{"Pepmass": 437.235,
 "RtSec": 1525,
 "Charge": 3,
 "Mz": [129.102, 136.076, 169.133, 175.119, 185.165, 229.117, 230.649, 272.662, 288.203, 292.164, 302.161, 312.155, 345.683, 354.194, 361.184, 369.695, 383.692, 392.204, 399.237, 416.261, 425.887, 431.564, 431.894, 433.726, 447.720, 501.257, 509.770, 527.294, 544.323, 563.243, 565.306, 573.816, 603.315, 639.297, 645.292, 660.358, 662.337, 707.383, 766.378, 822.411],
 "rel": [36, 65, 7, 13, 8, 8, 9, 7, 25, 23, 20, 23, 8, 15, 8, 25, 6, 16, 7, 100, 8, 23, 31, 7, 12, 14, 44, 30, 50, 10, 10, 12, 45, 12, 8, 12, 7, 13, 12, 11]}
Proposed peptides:
  YKPVDYQQLR (0.99)
PTMs: none
Elemental formula: C60H92N16O17
Backbone bonds with an ion: 8 of 9
Neutral mass: 1308.683 Da
Peak identities:
  136.076 imm(Y)
  175.119 y1
  272.662 y4^2
  288.203 y2
  292.164 b2
  302.161 b5^2
  312.155 internal PVD
  345.683 y5-17^2
  354.194 y5^2
  383.692 b6^2
  399.237 y3-17
  416.261 y3
  431.564 precursor-17^3
  431.894 precursor-17^3 iso1
  447.720 b7^2
  501.257 y8-17^2
  509.770 y8^2
  527.294 y4-17
  544.323 y4
  565.306 y9-17^2
  573.816 y9^2
  603.315 b5
  707.383 y5
  766.378 b6
  822.411 y6

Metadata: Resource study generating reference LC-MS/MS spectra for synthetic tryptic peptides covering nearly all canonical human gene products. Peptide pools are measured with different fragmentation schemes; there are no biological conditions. Peptide fragmentation: HCD. The sample consists of synthetic peptides.